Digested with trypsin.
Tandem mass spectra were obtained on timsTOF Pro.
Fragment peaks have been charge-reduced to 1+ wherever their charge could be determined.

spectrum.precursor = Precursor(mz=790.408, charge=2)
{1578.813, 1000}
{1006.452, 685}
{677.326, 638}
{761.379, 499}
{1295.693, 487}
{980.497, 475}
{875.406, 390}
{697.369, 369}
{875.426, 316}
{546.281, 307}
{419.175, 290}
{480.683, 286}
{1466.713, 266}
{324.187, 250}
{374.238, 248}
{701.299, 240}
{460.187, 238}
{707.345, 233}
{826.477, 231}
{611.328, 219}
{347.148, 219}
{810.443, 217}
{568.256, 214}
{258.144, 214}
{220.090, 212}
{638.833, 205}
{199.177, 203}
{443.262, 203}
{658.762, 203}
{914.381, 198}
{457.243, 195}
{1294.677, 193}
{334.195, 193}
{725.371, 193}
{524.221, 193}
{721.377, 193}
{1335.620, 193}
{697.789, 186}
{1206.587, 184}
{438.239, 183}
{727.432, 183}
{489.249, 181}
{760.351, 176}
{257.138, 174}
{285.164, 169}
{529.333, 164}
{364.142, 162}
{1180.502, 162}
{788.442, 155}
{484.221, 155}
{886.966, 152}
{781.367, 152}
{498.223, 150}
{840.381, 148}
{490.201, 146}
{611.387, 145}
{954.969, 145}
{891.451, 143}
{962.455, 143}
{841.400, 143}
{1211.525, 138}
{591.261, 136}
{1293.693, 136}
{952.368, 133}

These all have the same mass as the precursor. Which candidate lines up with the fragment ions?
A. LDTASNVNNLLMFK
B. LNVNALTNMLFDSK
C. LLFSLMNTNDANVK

C (LLFSLMNTNDANVK). Matches among the b and y ions: 1 for A, 1 for B and 8 for C.

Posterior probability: 99%
Ions assigned: 546.281 y5, 761.379 y7, 875.426 y8, 1006.452 y9, 1206.587 y11, 677.326 y12++, 1466.713 y13, 374.238 b3, 1335.620 y12-H2O, 443.262 b4-H2O, 199.177 a2